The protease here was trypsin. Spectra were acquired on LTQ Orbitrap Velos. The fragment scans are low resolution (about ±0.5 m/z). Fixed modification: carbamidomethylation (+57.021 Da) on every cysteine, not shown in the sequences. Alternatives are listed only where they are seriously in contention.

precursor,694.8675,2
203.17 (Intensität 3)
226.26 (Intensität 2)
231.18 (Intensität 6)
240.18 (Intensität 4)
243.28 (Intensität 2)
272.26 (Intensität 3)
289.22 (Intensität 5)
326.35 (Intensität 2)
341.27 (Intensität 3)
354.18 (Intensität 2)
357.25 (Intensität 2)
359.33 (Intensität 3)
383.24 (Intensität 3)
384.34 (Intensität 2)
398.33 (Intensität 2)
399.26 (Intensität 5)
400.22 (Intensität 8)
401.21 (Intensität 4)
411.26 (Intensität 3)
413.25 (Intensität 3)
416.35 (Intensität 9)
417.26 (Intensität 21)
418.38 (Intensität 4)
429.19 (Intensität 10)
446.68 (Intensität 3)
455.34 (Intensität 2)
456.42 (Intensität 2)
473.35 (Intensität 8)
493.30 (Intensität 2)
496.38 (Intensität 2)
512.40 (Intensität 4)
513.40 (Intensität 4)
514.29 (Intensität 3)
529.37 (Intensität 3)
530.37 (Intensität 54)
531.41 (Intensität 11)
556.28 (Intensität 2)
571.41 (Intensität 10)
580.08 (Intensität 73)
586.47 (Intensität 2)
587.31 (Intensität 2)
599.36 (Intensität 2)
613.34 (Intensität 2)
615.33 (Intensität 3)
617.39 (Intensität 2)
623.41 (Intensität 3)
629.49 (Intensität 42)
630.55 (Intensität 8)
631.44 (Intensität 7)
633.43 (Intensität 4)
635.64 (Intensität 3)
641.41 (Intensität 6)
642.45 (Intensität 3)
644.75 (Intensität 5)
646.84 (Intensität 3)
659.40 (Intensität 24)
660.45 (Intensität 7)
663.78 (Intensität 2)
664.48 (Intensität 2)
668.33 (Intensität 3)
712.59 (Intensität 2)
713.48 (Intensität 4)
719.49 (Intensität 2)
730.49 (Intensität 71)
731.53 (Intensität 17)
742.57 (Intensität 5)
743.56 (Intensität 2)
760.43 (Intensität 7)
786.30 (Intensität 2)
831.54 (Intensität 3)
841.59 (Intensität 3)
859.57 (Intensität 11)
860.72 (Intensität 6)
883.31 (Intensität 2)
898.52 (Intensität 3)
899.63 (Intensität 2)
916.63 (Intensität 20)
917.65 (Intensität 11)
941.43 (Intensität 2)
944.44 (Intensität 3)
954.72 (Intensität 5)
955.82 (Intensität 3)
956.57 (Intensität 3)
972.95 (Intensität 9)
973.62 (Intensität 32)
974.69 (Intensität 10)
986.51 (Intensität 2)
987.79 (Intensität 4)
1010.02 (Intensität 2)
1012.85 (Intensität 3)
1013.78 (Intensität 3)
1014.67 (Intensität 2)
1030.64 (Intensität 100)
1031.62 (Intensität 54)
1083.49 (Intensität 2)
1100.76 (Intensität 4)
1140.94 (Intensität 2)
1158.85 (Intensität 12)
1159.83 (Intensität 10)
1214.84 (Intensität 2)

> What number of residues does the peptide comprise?
Length: 12 residues.

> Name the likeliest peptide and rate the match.
TEKGGWTVIQNR
Confidence: confident, 99%
Not ruled out: n/a

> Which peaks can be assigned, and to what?
203.17 a2, 231.18 b2, 272.26 y2-NH3, 289.22 y2, 341.27 b3-H2O, 359.33 b3, 398.33 b4-H2O, 416.35 b4, 417.26 y3, 418.38 y3 13C, 455.34 b5-H2O, 456.42 b5-NH3, 473.35 b5, 512.40 y4-H2O, 513.40 y4-NH3, 530.37 y4, 531.41 y4 13C, 580.08 y10 2+, 629.49 y5, 630.55 y5 13C, 641.41 b6-H2O, 659.40 b6, 660.45 b6 13C, 713.48 y6-NH3, 730.49 y6, 731.53 y6 13C, 760.43 b7, 831.54 a8, 841.59 b8-H2O, 859.57 b8, 860.72 b8 13C, 898.52 y7-H2O, 916.63 y7, 917.65 y7 13C, 973.62 y8, 974.69 y8 13C, 1030.64 y9, 1031.62 y9 13C, 1100.76 b10, 1158.85 y10, 1159.83 y10 13C

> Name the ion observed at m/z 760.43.
The peak at m/z 760.43 belongs to b7, i.e. the first 7 residues (TEKGGWT), charge 1+.